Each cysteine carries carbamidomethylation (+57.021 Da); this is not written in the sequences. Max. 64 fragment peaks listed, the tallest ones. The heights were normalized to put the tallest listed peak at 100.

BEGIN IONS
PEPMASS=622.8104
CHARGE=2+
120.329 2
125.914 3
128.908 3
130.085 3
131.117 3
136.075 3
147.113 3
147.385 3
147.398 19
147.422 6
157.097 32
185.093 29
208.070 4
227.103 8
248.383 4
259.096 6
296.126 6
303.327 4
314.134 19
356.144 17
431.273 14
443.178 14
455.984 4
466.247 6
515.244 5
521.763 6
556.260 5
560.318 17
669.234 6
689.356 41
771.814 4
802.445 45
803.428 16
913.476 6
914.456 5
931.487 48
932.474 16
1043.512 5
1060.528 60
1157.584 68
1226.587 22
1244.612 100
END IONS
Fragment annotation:
m/z 147.113: y1
m/z 431.273: y3
m/z 560.318: y4
m/z 689.356: y5
m/z 802.445: y6
m/z 931.487: y7
m/z 466.247: y7++
m/z 1060.528: y8
m/z 1157.584: y9
m/z 185.093: b2
m/z 314.134: b3
m/z 443.178: b4
m/z 556.260: b5
m/z 130.085: y1-NH3
m/z 913.476: y7-H2O
m/z 914.456: y7-NH3
m/z 1043.512: y8-NH3
m/z 521.763: y8-H2O++
m/z 296.126: b3-H2O
m/z 157.097: a2
m/z 1244.612: parent
m/z 227.103: internal PE
m/z 356.144: internal PEE
Assignment: SPEELEEQRK
Probability: 99%
Mods: none | Chemical formula: C51H85N15O21 | Monoisotopic mass: 1243.6044 Da | Error: +1.4 ppm | Explained intensity: 81% | Termini: one end was not made by the enzyme | Residues the ladder does not order: Q8-R9

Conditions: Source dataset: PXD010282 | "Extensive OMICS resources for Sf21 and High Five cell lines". Species in the dataset: Spodoptera frugiperda and Trichoplusia ni. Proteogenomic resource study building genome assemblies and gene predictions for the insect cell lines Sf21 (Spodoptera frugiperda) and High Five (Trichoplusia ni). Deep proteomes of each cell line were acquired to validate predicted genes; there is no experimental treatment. Experimental condition: strain: High Five; material: cells; extract: tryptic peptides, high pH reversed-phase prefractionated; method: MaxQuant Andromeda peak list, HCD FTMS. Cleavage enzyme: trypsin. These are deconvoluted peaks, so an ion of higher charge, the precursor included, can appear at its 1+ m/z.